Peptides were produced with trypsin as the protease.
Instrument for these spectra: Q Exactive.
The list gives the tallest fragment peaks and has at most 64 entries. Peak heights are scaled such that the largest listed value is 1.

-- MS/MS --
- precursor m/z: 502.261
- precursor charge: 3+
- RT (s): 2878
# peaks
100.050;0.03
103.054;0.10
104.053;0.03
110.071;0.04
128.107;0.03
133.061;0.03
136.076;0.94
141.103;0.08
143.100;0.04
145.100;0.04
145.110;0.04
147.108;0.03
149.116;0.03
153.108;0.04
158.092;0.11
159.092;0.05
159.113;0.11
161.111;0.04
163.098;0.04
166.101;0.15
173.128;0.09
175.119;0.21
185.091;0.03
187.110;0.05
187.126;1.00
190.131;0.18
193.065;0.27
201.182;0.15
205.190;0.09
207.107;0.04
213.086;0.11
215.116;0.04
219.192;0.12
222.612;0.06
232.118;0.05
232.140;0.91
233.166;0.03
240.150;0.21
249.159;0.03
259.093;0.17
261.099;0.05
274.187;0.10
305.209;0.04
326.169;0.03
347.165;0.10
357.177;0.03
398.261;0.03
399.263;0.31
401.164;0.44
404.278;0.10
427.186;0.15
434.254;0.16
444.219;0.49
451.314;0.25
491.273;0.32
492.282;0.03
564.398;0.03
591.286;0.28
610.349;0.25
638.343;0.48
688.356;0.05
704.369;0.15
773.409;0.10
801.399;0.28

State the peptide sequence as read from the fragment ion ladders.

The precursor at m/z 502.261, charge 3+, has a neutral mass of 1503.761 Da.

Beginning at water plus a proton (19.018), read the y ions from the C-terminus:
y1 175.119: +156.101 = R
y2 232.140: +57.021 = G
y3 347.165: +115.025 = D
y4 444.219: +97.054 = P
y5 591.286: +147.067 = F
y6 704.369: +113.083 = L/I
From the final y ion to the full peptide (MH+): 800.40 = a gap of unknown composition

b series, N-terminal end first, starting from the mass of a proton (1.007):
b1 434.254: +433.247 = E with the terminal +304.21
b2 491.273: +57.019 = G
b3 638.343: +147.070 = F
b4 801.399: +163.056 = Y

Answer: the peptide is (itraq8)-EGFYLFPDGR, with calculated mass 1503.766 Da. The mass differences alone cannot distinguish L from I.

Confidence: 99%
Fragment annotation: 136.08 Imm-Y, 158.09 y1-NH3, 175.12 y1, 185.09 PD-CO internal, 213.09 PD internal, 215.12 y2-NH3, 222.61 y4^2, 232.14 y2, 305.21 cleaved tag, 347.17 y3, 427.19 y4-NH3, 434.25 b1, 444.22 y4, 491.27 b2, 591.29 y5, 610.35 a3, 638.34 b3, 704.37 y6, 773.41 a4, 801.40 b4